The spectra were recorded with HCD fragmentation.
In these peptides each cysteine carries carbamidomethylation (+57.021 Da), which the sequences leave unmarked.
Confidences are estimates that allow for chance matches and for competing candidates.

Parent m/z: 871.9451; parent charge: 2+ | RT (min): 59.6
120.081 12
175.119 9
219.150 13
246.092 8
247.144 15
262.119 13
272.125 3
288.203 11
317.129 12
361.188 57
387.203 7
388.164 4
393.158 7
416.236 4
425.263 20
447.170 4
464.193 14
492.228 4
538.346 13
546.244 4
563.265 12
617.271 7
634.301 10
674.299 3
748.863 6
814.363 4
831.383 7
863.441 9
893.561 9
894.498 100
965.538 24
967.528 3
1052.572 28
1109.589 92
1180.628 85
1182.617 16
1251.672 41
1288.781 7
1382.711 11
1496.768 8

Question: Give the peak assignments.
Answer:
mz,ion
175.119,y1+
288.203,y2+
425.263,y3+
538.346,y4+
894.498,y7+
965.538,y8+
1052.572,y9+
1109.589,y10+
1180.628,y11+
1251.672,y12+
1382.711,y13+
247.144,b2+
361.188,b3+
492.228,b4+
563.265,b5+
634.301,b6+
546.244,b5-NH3+
617.271,b6-NH3+
674.299,b7-NH3+
831.383,b9-H2O+
219.150,a2+
863.441,precursor-NH3++
246.092,NM internal
262.119,FN internal
317.129,NMA internal
388.164,NMAA internal
393.158,FNM internal
464.193,FNMA internal
120.081,Imm-F

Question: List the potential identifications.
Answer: VFNMAAGSAPMQLHLR [near certain]

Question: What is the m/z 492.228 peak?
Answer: At m/z 492.228 the ion is b4+, which denotes the first 4 residues (VFNM), charge 1+.